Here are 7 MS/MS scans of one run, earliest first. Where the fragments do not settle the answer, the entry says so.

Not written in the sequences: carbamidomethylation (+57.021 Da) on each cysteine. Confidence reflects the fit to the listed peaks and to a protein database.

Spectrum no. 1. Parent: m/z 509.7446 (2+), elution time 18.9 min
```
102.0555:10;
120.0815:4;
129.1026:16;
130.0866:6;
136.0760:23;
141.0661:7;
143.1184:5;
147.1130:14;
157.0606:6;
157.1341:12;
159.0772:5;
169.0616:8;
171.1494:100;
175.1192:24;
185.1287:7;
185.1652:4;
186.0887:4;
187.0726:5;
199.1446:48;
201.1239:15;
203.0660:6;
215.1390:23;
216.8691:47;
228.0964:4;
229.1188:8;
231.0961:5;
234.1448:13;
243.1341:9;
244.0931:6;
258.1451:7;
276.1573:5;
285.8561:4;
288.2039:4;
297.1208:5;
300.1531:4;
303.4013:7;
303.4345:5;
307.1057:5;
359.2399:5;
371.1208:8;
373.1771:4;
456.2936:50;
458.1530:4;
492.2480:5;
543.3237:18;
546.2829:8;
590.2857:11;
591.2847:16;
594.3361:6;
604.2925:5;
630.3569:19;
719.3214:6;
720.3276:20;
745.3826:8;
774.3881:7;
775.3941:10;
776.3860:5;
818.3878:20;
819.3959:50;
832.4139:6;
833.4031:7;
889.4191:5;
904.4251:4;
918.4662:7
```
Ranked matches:
1. EGSDSSPALR (99%)
Backbone bonds with an ion: 8 of 9; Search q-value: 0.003
Fragment assignments:
```
102.0555:10 [a1];
120.0815:4 [?];
129.1026:16 [?];
130.0866:6 [?];
136.0760:23 [?];
141.0661:7 [?];
143.1184:5 [?];
147.1130:14 [?];
157.0606:6 [?];
157.1341:12 [?];
159.0772:5 [a2];
169.0616:8 [b2-H2O];
171.1494:100 [?];
175.1192:24 [y1];
185.1287:7 [?];
185.1652:4 [?];
186.0887:4 [?];
187.0726:5 [b2];
199.1446:48 [?];
201.1239:15 [?];
203.0660:6 [?];
215.1390:23 [?];
216.8691:47 [?];
228.0964:4 [?];
229.1188:8 [?];
231.0961:5 [?];
234.1448:13 [?];
243.1341:9 [?];
244.0931:6 [?];
258.1451:7 [?];
276.1573:5 [?];
285.8561:4 [?];
288.2039:4 [y2];
297.1208:5 [?];
300.1531:4 [?];
303.4013:7 [?];
303.4345:5 [?];
307.1057:5 [?];
359.2399:5 [y3];
371.1208:8 [b4-H2O];
373.1771:4 [?];
456.2936:50 [y4];
458.1530:4 [b5-H2O];
492.2480:5 [?];
543.3237:18 [y5];
546.2829:8 [?];
590.2857:11 [?];
591.2847:16 [?];
594.3361:6 [?];
604.2925:5 [?];
630.3569:19 [y6];
719.3214:6 [?];
720.3276:20 [?];
745.3826:8 [y7];
774.3881:7 [?];
775.3941:10 [?];
776.3860:5 [?];
818.3878:20 [?];
819.3959:50 [?];
832.4139:6 [y8];
833.4031:7 [?];
889.4191:5 [?];
904.4251:4 [?];
918.4662:7 [?]
```

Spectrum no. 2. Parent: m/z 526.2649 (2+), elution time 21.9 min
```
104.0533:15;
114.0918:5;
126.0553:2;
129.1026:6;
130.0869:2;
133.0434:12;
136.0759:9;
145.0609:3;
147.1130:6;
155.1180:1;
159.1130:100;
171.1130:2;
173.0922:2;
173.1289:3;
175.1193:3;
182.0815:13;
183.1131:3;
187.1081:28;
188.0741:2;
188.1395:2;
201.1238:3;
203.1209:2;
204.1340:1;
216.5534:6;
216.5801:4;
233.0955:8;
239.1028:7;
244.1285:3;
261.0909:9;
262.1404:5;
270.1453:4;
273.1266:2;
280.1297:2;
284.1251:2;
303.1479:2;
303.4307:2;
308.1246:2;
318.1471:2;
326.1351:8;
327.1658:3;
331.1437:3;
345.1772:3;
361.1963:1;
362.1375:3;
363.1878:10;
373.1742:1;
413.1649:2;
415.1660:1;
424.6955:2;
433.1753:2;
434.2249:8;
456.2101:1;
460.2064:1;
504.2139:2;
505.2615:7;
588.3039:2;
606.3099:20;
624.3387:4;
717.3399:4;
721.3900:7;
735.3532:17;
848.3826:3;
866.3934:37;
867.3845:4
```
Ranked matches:
1. LGCPPPPEGK (90%)
Backbone bonds with an ion: 5 of 9; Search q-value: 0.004
Fragment assignments:
```
104.0533:15 [?];
114.0918:5 [?];
126.0553:2 [?];
129.1026:6 [y1-H2O];
130.0869:2 [y1-NH3];
133.0434:12 [immonium C(cam)];
136.0759:9 [?];
145.0609:3 [?];
147.1130:6 [y1];
155.1180:1 [?];
159.1130:100 [?];
171.1130:2 [b2];
173.0922:2 [?];
173.1289:3 [?];
175.1193:3 [?];
182.0815:13 [?];
183.1131:3 [?];
187.1081:28 [y2-NH3];
188.0741:2 [?];
188.1395:2 [?];
201.1238:3 [?];
203.1209:2 [?];
204.1340:1 [y2];
216.5534:6 [?];
216.5801:4 [?];
233.0955:8 [?];
239.1028:7 [?];
244.1285:3 [?];
261.0909:9 [?];
262.1404:5 [?];
270.1453:4 [?];
273.1266:2 [?];
280.1297:2 [?];
284.1251:2 [?];
303.1479:2 [a3];
303.4307:2 [?];
308.1246:2 [?];
318.1471:2 [?];
326.1351:8 [?];
327.1658:3 [?];
331.1437:3 [b3];
345.1772:3 [?];
361.1963:1 [y7^2];
362.1375:3 [?];
363.1878:10 [?];
373.1742:1 [?];
413.1649:2 [?];
415.1660:1 [?];
424.6955:2 [?];
433.1753:2 [?];
434.2249:8 [?];
456.2101:1 [?];
460.2064:1 [?];
504.2139:2 [?];
505.2615:7 [?];
588.3039:2 [?];
606.3099:20 [?];
624.3387:4 [y6];
717.3399:4 [?];
721.3900:7 [y7];
735.3532:17 [?];
848.3826:3 [?];
866.3934:37 [?];
867.3845:4 [?]
```

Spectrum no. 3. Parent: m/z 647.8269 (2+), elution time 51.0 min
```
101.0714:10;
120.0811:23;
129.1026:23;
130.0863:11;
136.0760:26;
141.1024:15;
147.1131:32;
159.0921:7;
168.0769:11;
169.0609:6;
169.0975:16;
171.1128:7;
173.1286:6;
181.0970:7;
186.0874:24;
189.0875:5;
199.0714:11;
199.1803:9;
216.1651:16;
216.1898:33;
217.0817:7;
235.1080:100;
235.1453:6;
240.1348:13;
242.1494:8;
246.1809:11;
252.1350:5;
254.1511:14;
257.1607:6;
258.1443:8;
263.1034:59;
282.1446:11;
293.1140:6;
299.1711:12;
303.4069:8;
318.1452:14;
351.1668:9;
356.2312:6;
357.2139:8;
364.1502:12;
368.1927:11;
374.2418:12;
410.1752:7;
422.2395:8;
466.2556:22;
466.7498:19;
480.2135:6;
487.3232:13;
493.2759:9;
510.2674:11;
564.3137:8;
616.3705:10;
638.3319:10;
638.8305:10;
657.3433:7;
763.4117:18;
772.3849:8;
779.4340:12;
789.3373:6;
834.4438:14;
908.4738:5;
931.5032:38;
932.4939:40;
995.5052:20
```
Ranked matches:
1. DFTPAAQAAFQK (99%)
Backbone bonds with an ion: 8 of 11; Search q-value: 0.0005
Fragment assignments:
```
101.0714:10 [immonium Q];
120.0811:23 [immonium F];
129.1026:23 [y1-H2O];
130.0863:11 [y1-NH3];
136.0760:26 [?];
141.1024:15 [?];
147.1131:32 [y1];
159.0921:7 [?];
168.0769:11 [?];
169.0609:6 [?];
169.0975:16 [?];
171.1128:7 [?];
173.1286:6 [?];
181.0970:7 [?];
186.0874:24 [?];
189.0875:5 [?];
199.0714:11 [?];
199.1803:9 [?];
216.1651:16 [?];
216.1898:33 [?];
217.0817:7 [?];
235.1080:100 [a2];
235.1453:6 [?];
240.1348:13 [int(PAA)];
242.1494:8 [?];
246.1809:11 [?];
252.1350:5 [?];
254.1511:14 [?];
257.1607:6 [y2-H2O];
258.1443:8 [y2-NH3];
263.1034:59 [b2];
282.1446:11 [?];
293.1140:6 [?];
299.1711:12 [?];
303.4069:8 [?];
318.1452:14 [?];
351.1668:9 [?];
356.2312:6 [?];
357.2139:8 [?];
364.1502:12 [b3];
368.1927:11 [int(PAAQ)];
374.2418:12 [?];
410.1752:7 [?];
422.2395:8 [y3];
466.2556:22 [y9^2];
466.7498:19 [?];
480.2135:6 [?];
487.3232:13 [?];
493.2759:9 [y4];
510.2674:11 [int(PAAQAA)];
564.3137:8 [y5];
616.3705:10 [?];
638.3319:10 [?];
638.8305:10 [?];
657.3433:7 [?];
763.4117:18 [y7];
772.3849:8 [?];
779.4340:12 [?];
789.3373:6 [?];
834.4438:14 [y8];
908.4738:5 [?];
931.5032:38 [y9];
932.4939:40 [?];
995.5052:20 [?]
```

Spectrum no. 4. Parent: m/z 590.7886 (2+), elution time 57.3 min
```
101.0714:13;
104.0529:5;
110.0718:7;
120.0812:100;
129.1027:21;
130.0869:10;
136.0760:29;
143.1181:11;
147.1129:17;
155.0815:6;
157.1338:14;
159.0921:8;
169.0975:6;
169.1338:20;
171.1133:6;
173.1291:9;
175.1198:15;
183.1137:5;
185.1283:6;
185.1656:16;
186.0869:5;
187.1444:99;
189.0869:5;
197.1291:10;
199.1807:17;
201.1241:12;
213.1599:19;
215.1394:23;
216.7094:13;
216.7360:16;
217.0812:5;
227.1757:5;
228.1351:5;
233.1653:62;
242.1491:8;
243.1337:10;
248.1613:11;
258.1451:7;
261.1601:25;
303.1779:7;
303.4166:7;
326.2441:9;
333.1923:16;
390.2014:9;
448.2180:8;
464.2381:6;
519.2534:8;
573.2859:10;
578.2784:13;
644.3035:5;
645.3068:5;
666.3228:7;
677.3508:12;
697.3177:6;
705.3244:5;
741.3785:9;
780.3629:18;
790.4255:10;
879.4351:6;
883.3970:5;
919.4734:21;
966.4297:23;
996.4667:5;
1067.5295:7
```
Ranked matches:
1. TINFQEDWK (99%)
Backbone bonds with an ion: 5 of 8; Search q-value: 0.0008
Fragment assignments:
```
101.0714:13 [immonium Q];
104.0529:5 [?];
110.0718:7 [?];
120.0812:100 [immonium F];
129.1027:21 [y1-H2O];
130.0869:10 [y1-NH3];
136.0760:29 [?];
143.1181:11 [?];
147.1129:17 [y1];
155.0815:6 [?];
157.1338:14 [?];
159.0921:8 [immonium W];
169.0975:6 [?];
169.1338:20 [?];
171.1133:6 [?];
173.1291:9 [?];
175.1198:15 [?];
183.1137:5 [?];
185.1283:6 [?];
185.1656:16 [?];
186.0869:5 [?];
187.1444:99 [a2];
189.0869:5 [?];
197.1291:10 [b2-H2O];
199.1807:17 [?];
201.1241:12 [?];
213.1599:19 [?];
215.1394:23 [b2];
216.7094:13 [?];
216.7360:16 [?];
217.0812:5 [?];
227.1757:5 [?];
228.1351:5 [?];
233.1653:62 [?];
242.1491:8 [?];
243.1337:10 [?];
248.1613:11 [?];
258.1451:7 [?];
261.1601:25 [?];
303.1779:7 [?];
303.4166:7 [?];
326.2441:9 [?];
333.1923:16 [y2];
390.2014:9 [?];
448.2180:8 [y3];
464.2381:6 [?];
519.2534:8 [?];
573.2859:10 [?];
578.2784:13 [?];
644.3035:5 [?];
645.3068:5 [?];
666.3228:7 [?];
677.3508:12 [?];
697.3177:6 [?];
705.3244:5 [y5];
741.3785:9 [?];
780.3629:18 [?];
790.4255:10 [?];
879.4351:6 [?];
883.3970:5 [?];
919.4734:21 [?];
966.4297:23 [y7];
996.4667:5 [?];
1067.5295:7 [?]
```

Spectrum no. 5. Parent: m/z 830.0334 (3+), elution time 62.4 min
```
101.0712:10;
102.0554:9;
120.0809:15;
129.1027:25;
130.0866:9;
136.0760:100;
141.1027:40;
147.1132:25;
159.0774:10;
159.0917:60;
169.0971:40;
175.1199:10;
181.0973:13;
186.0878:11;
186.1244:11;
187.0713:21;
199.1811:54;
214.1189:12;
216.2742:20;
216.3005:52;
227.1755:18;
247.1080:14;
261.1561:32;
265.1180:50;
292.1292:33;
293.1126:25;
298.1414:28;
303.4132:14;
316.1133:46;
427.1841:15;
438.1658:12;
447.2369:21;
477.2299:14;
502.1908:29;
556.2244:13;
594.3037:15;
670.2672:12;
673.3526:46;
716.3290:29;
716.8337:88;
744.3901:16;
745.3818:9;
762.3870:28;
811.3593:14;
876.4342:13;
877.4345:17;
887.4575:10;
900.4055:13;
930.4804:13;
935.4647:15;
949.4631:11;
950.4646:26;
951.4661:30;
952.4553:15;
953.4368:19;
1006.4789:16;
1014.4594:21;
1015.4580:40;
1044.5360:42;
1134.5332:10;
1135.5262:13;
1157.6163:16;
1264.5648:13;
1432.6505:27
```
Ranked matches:
1. EYYQANVESLDFEHAAEESEK (60%)
Fragment assignments:
```
101.0712:10 [immonium Q];
102.0554:9 [a1];
120.0809:15 [immonium F];
129.1027:25 [y1-H2O];
130.0866:9 [y1-NH3];
136.0760:100 [immonium Y];
141.1027:40 [?];
147.1132:25 [y1];
159.0774:10 [?];
159.0917:60 [?];
169.0971:40 [?];
175.1199:10 [?];
181.0973:13 [?];
186.0878:11 [?];
186.1244:11 [?];
187.0713:21 [?];
199.1811:54 [?];
214.1189:12 [?];
216.2742:20 [?];
216.3005:52 [?];
227.1755:18 [?];
247.1080:14 [?];
261.1561:32 [?];
265.1180:50 [a2];
292.1292:33 [?];
293.1126:25 [b2];
298.1414:28 [?];
303.4132:14 [?];
316.1133:46 [?];
427.1841:15 [?];
438.1658:12 [b3-H2O];
447.2369:21 [?];
477.2299:14 [?];
502.1908:29 [?];
556.2244:13 [?];
594.3037:15 [?];
670.2672:12 [?];
673.3526:46 [?];
716.3290:29 [?];
716.8337:88 [?];
744.3901:16 [?];
745.3818:9 [?];
762.3870:28 [?];
811.3593:14 [?];
876.4342:13 [?];
877.4345:17 [?];
887.4575:10 [?];
900.4055:13 [y8];
930.4804:13 [?];
935.4647:15 [?];
949.4631:11 [?];
950.4646:26 [?];
951.4661:30 [?];
952.4553:15 [?];
953.4368:19 [?];
1006.4789:16 [?];
1014.4594:21 [?];
1015.4580:40 [?];
1044.5360:42 [?];
1134.5332:10 [?];
1135.5262:13 [?];
1157.6163:16 [?];
1264.5648:13 [?];
1432.6505:27 [?]
```

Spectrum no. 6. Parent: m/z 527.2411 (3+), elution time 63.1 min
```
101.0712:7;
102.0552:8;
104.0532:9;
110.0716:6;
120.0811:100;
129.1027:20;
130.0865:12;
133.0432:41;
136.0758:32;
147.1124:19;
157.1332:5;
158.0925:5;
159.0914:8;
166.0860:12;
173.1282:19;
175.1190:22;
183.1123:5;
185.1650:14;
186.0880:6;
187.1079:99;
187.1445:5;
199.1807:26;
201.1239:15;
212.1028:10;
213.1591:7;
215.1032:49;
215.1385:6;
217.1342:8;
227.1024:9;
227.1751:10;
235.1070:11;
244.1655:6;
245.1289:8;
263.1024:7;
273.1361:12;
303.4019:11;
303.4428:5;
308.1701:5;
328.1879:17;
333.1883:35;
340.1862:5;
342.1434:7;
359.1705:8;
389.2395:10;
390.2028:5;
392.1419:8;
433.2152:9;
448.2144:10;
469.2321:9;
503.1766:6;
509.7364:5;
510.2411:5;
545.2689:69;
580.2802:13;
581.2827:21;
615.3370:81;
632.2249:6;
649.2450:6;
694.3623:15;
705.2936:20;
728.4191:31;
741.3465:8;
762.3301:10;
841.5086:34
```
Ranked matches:
1. QEDFELLCPDGTR (99%)
Backbone bonds with an ion: 7 of 12; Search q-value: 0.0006
Fragment assignments:
```
101.0712:7 [a1];
102.0552:8 [immonium E];
104.0532:9 [?];
110.0716:6 [?];
120.0811:100 [immonium F];
129.1027:20 [?];
130.0865:12 [?];
133.0432:41 [immonium C(cam)];
136.0758:32 [?];
147.1124:19 [?];
157.1332:5 [?];
158.0925:5 [y1-NH3];
159.0914:8 [?];
166.0860:12 [?];
173.1282:19 [?];
175.1190:22 [y1];
183.1123:5 [?];
185.1650:14 [?];
186.0880:6 [?];
187.1079:99 [?];
187.1445:5 [?];
199.1807:26 [?];
201.1239:15 [?];
212.1028:10 [?];
213.1591:7 [?];
215.1032:49 [?];
215.1385:6 [?];
217.1342:8 [?];
227.1024:9 [?];
227.1751:10 [?];
235.1070:11 [?];
244.1655:6 [?];
245.1289:8 [?];
263.1024:7 [?];
273.1361:12 [y5^2];
303.4019:11 [?];
303.4428:5 [?];
308.1701:5 [?];
328.1879:17 [?];
333.1883:35 [y3];
340.1862:5 [?];
342.1434:7 [?];
359.1705:8 [?];
389.2395:10 [?];
390.2028:5 [int(FEL)];
392.1419:8 [int(EDF)];
433.2152:9 [?];
448.2144:10 [y4];
469.2321:9 [?];
503.1766:6 [b4-NH3];
509.7364:5 [?];
510.2411:5 [?];
545.2689:69 [y5];
580.2802:13 [?];
581.2827:21 [?];
615.3370:81 [?];
632.2249:6 [b5-NH3];
649.2450:6 [b5];
694.3623:15 [?];
705.2936:20 [y6];
728.4191:31 [?];
741.3465:8 [?];
762.3301:10 [b6];
841.5086:34 [?]
```

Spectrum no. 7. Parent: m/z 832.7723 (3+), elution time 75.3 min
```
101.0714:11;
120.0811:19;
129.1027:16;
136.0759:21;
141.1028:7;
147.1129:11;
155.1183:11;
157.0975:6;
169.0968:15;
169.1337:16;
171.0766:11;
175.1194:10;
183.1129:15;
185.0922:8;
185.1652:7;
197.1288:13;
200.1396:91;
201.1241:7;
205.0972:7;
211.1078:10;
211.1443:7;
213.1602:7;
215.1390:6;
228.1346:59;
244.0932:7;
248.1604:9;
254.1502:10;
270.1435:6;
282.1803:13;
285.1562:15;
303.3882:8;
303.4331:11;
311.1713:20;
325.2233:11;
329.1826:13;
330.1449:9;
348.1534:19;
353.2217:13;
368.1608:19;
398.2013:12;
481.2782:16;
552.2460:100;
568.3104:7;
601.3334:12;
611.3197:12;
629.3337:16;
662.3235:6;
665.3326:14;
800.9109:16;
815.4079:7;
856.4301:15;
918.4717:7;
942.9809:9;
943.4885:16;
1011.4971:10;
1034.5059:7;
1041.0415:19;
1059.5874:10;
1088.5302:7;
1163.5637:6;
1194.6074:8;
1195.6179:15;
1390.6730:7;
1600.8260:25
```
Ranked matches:
1. NLTSPVGVQPILNEHTFCAGLTK (90%)
Backbone bonds with an ion: 10 of 22; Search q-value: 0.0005
Fragment assignments:
```
101.0714:11 [immonium Q];
120.0811:19 [immonium F];
129.1027:16 [y1-H2O];
136.0759:21 [?];
141.1028:7 [?];
147.1129:11 [y1];
155.1183:11 [?];
157.0975:6 [?];
169.0968:15 [?];
169.1337:16 [?];
171.0766:11 [?];
175.1194:10 [?];
183.1129:15 [?];
185.0922:8 [?];
185.1652:7 [?];
197.1288:13 [?];
200.1396:91 [a2];
201.1241:7 [y4-NH3^2];
205.0972:7 [?];
211.1078:10 [b2-NH3];
211.1443:7 [?];
213.1602:7 [?];
215.1390:6 [?];
228.1346:59 [b2];
244.0932:7 [?];
248.1604:9 [y2];
254.1502:10 [int(PVG)];
270.1435:6 [?];
282.1803:13 [?];
285.1562:15 [int(GVQ)];
303.3882:8 [?];
303.4331:11 [?];
311.1713:20 [b3-H2O];
325.2233:11 [?];
329.1826:13 [b3];
330.1449:9 [?];
348.1534:19 [?];
353.2217:13 [?];
368.1608:19 [?];
398.2013:12 [b4-H2O];
481.2782:16 [int(PVGVQ)];
552.2460:100 [?];
568.3104:7 [?];
601.3334:12 [?];
611.3197:12 [?];
629.3337:16 [?];
662.3235:6 [?];
665.3326:14 [?];
800.9109:16 [y14^2];
815.4079:7 [?];
856.4301:15 [y15-NH3^2];
918.4717:7 [?];
942.9809:9 [y17^2];
943.4885:16 [y17^2+i];
1011.4971:10 [?];
1034.5059:7 [y9];
1041.0415:19 [y19^2];
1059.5874:10 [?];
1088.5302:7 [?];
1163.5637:6 [y10];
1194.6074:8 [?];
1195.6179:15 [?];
1390.6730:7 [y12];
1600.8260:25 [y14]
```

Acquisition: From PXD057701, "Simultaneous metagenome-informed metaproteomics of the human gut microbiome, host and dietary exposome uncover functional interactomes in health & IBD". Organisms in this study: Homo sapiens and Mus musculus. Cleaved with trypsin. Fragmentation mode: HCD.